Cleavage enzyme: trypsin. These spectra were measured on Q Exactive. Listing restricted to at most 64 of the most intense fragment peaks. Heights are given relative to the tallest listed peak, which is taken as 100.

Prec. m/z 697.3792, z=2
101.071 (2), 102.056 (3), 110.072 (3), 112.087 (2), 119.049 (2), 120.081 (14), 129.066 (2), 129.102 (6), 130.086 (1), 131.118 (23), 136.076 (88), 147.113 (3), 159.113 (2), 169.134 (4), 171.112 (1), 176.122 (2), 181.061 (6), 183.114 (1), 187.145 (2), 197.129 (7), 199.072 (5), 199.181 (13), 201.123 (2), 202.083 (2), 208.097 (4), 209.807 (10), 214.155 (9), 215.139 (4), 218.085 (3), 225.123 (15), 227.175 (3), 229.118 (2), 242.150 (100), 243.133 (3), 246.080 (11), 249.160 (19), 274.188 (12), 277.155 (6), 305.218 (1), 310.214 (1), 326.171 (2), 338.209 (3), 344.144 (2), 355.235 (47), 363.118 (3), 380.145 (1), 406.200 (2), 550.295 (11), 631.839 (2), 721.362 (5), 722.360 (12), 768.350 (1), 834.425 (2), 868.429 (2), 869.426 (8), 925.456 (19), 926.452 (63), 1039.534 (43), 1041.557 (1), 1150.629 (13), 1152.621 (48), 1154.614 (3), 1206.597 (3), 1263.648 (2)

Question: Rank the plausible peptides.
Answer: IQLIGFGN[Deamidated]FEVR, high, 95%

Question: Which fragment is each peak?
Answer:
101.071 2 immonium Q
102.056 3 immonium E
110.072 3 ?
112.087 2 immonium R-NH3
119.049 2 ?
120.081 14 immonium F
129.066 2 ?
129.102 6 ?
130.086 1 ?
131.118 23 ?
136.076 88 ?
147.113 3 ?
159.113 2 ?
169.134 4 ?
171.112 1 ?
176.122 2 ?
181.061 6 ?
183.114 1 ?
187.145 2 ?
197.129 7 ?
199.072 5 ?
199.181 13 ?
201.123 2 ?
202.083 2 ?
208.097 4 ?
209.807 10 ?
214.155 9 a2
215.139 4 ?
218.085 3 ?
225.123 15 b2-NH3
227.175 3 ?
229.118 2 ?
242.150 100 b2
243.133 3 ?
246.080 11 ?
249.160 19 ?
274.188 12 y2
277.155 6 ?
305.218 1 ?
310.214 1 ?
326.171 2 ?
338.209 3 b3-NH3
344.144 2 ?
355.235 47 b3
363.118 3 ?
380.145 1 ?
406.200 2 ?
550.295 11 y4
631.839 2 y11-H2O(2+)
721.362 5 ?
722.360 12 y6
768.350 1 ?
834.425 2 ?
868.429 2 ?
869.426 8 y7
925.456 19 ?
926.452 63 y8
1039.534 43 y9
1041.557 1 ?
1150.629 13 ?
1152.621 48 y10
1154.614 3 ?
1206.597 3 ?
1263.648 2 y11-NH3

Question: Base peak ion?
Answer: m/z 242.150: b2, the first 2 residues (IQ), charge 1+.

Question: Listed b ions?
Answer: b2 and b3.